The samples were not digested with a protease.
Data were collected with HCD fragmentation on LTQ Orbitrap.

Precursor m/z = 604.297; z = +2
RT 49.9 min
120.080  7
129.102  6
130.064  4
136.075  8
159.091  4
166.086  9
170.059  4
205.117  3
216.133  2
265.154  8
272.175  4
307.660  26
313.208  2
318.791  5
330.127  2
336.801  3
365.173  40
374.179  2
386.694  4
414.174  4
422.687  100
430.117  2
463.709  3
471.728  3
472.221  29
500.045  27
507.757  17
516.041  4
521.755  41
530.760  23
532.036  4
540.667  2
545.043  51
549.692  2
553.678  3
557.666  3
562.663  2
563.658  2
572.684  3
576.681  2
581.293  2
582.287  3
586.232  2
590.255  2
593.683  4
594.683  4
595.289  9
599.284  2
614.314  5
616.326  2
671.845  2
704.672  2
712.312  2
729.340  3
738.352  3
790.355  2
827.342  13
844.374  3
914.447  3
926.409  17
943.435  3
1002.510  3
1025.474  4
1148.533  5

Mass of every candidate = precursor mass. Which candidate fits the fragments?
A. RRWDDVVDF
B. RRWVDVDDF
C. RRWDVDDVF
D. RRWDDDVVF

D. The number of matched b and y ions is 7 for A, 3 for B, 8 for C and 12 for D.

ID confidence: near certain
Fragment assignments: y1 = 166.09, y2 = 265.15, b2 = 313.21, b4 = 614.31, b4(2+) = 307.66, b5 = 729.34, b5(2+) = 365.17, b6 = 844.37, b6(2+) = 422.69, b7 = 943.44, b7(2+) = 472.22, b8(2+) = 521.76, b5-NH3 = 712.31, b6-NH3 = 827.34, b6-NH3(2+) = 414.17, b7-NH3 = 926.41, b7-NH3(2+) = 463.71, b8-NH3 = 1025.47, precursor-H2O(2+) = 595.29, int(DDV) = 330.13, immonium F = 120.08, immonium W = 159.09